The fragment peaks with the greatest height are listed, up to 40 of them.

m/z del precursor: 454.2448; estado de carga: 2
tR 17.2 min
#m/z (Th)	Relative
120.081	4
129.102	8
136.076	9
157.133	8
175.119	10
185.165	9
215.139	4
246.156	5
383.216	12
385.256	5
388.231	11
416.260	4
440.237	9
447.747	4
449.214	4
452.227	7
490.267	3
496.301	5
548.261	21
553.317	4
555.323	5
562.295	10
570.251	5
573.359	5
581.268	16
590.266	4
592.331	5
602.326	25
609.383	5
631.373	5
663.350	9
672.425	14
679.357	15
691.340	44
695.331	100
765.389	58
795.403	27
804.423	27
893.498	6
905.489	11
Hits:
- VIFC[+57.0215]AAAR - 99%
PTMs: carbamidomethylation on C4; Formula: C40H66N12O10S; Monoisotopic mass: 906.4746 Da; Error: +0.5 ppm; Intensity explained: 29%; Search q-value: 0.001; Protein: NAD(P)-binding domain-containing protein (CHLRE_13g578650v5, A0A2K3D072); Position in protein: 215-222; Taxon: Chlamydomonas reinhardtii; Stretches of unproven order: V1-I2
Annotation: 175.119 [y1], 246.156 [y2], 388.231 [y4], 548.261 [y5], 695.331 [y6], 185.165 [a2], 120.081 [imm. F]

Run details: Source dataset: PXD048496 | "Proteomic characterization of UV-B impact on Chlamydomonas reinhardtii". The material is from Chlamydomonas reinhardtii. The digest was prepared with trypsin. The spectra were recorded on Q Exactive HF.